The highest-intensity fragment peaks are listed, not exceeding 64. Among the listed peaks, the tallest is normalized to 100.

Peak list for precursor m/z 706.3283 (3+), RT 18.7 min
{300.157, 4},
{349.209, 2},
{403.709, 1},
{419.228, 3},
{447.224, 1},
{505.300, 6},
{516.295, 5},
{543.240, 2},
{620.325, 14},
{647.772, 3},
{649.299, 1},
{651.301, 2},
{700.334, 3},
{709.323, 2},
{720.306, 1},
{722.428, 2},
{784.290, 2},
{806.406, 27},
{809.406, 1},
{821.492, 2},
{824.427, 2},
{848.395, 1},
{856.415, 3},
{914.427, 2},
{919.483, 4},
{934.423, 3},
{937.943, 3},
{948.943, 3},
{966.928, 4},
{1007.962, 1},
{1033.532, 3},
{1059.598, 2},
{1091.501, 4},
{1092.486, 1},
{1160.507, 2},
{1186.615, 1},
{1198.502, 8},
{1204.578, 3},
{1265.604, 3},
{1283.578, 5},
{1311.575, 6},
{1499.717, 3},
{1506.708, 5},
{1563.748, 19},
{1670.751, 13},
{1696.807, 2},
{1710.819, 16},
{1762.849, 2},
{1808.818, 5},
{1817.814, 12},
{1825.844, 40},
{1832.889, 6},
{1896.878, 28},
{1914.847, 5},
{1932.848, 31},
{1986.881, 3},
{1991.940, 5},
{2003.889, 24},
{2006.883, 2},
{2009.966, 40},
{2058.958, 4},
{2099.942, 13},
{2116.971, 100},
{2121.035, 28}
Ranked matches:
1. IADFGM(diox)C(cam)KENIWDGVTTK | strong, 85%
2. something unlisted | very weak, 15%
Mods: dioxidation on M6 and carbamidomethylation on C7
Molecular formula: C91H141N23O31S2
Mass error: +1.2 ppm
Matched intensity: 48%
Bonds covered: 10 of 17
Species: Mus musculus
Measured neutral mass: 2115.963 Da
Assigned peaks: parent = 2116.971; y16 = 1932.848; y7 = 806.406; y17 = 2003.889; y6 = 620.325; y14 = 1670.751; y15 = 1817.814; y5 = 505.300; b11 = 1311.575; y16-H2O = 1914.847; a11 = 1283.578; y8 = 919.483; b3 = 300.157; y16 2+ = 966.928; b11-NH3 2+ = 647.772; a4 = 419.228; y9 = 1033.532; y3 = 349.209; b4 = 447.224; y7 2+ = 403.709

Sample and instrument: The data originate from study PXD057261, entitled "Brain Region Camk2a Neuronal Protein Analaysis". The sample is from Mus musculus. The sample: extract: BONCAT-labelled protein enrichment (DBCO beads). Digestion: trypsin. Measurements were performed with timsTOF Pro as the instrument.